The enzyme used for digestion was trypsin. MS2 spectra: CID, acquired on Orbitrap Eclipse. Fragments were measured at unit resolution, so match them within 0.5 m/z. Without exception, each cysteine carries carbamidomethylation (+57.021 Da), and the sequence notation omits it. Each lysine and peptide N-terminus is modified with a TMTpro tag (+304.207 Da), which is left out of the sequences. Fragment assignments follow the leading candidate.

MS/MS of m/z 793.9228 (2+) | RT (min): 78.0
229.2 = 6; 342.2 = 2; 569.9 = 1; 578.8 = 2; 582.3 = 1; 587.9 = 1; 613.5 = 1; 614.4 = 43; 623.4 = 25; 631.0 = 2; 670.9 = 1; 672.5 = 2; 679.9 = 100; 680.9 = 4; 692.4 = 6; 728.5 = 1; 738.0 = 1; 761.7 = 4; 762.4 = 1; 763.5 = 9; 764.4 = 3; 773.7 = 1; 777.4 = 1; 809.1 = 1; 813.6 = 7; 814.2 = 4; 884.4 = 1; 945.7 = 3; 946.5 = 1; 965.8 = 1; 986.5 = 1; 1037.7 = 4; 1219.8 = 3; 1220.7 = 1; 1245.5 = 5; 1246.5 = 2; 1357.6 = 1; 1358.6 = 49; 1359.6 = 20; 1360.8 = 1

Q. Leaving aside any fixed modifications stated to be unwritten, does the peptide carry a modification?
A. Nope.

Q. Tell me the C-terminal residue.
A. L/I = leucine or isoleucine.

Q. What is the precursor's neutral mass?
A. 1585.831 Da, from (m/z − 1.00728) × 2.

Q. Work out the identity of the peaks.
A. y2 (229.2), y3 (342.2), b6 (986.5), b9 (1245.5), b10 (1358.6), b9 isotope (1246.5), b10 isotope (1359.6)

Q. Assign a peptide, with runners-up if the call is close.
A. YNPGSYSTAIPL [high, 99%]